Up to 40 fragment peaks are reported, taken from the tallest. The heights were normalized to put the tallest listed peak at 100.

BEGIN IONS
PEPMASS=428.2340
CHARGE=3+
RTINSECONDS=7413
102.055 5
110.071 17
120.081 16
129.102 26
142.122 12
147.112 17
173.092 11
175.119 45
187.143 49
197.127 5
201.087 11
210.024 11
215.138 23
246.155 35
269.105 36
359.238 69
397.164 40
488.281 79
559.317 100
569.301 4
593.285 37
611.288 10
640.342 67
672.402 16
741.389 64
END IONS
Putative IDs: {"MHQLTLAEIAR": 0.99}
Elemental formula: C55H95N17O16S
Calculated mass: 1281.6863 Da
Precursor error: -4.8 ppm
Explained intensity: 72%
Bonds covered: 8 of 10
Source protein: Glutamyl-tRNA(Gln) amidotransferase subunit A (gatA, Q88PB9)
Organism: Pseudomonas putida
Neutral mass: 1281.680 Da
Assigned peaks:
175.119 → y(1)
246.155 → y(2)
359.238 → y(3)
488.281 → y(4)
559.317 → y(5)
672.402 → y(6)
269.105 → b(2)
397.164 → b(3)
593.285 → b(5)-H2O
173.092 → internal-AE-CO
187.143 → internal-LT-CO
197.127 → internal-LT-H2O
201.087 → internal-AE
215.138 → internal-LT
102.055 → Imm-E
110.071 → Imm-H

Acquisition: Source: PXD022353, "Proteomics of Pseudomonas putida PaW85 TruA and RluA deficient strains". The biological source of the sample is Pseudomonas putida KT2440. The sample: strain: PaW85 (KT2440 isogenic); material: whole cells; genotype: rluA deletion; medium: M9 glucose + casamino acids; time: mid-log phase. Protease: trypsin. Mass spectrometer used: LTQ Orbitrap XL.